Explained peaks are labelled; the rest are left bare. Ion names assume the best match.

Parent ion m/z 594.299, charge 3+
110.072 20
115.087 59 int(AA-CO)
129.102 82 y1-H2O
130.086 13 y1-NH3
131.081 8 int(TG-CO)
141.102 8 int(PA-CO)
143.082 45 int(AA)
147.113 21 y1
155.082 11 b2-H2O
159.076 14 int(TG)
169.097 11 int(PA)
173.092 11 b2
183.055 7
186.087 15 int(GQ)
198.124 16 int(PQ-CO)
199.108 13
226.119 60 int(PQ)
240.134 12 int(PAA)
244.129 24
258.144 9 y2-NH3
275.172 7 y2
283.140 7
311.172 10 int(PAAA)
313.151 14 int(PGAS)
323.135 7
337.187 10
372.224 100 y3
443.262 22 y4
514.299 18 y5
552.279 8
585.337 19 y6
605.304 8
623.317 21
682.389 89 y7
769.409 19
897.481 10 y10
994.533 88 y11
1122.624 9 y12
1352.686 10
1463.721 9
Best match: ATGQDWKPGASPAAAPQK, 90%
Calculated mass: 1779.8904 Da
Matched intensity: 83%
Cleavages seen: 11 of 17
Termini: one end was not made by the enzyme
Order not shown by the fragments: A1-T2, G3-W6, G9-S11

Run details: Species in the dataset: Spodoptera frugiperda and Trichoplusia ni. Recorded for this sample: strain: Sf21; material: cells; extract: tryptic peptides, high pH reversed-phase prefractionated; method: MaxQuant Andromeda peak list, HCD FTMS. Protein cleavage by trypsin. These are deconvoluted peaks, so an ion of higher charge, the precursor included, can appear at its 1+ m/z.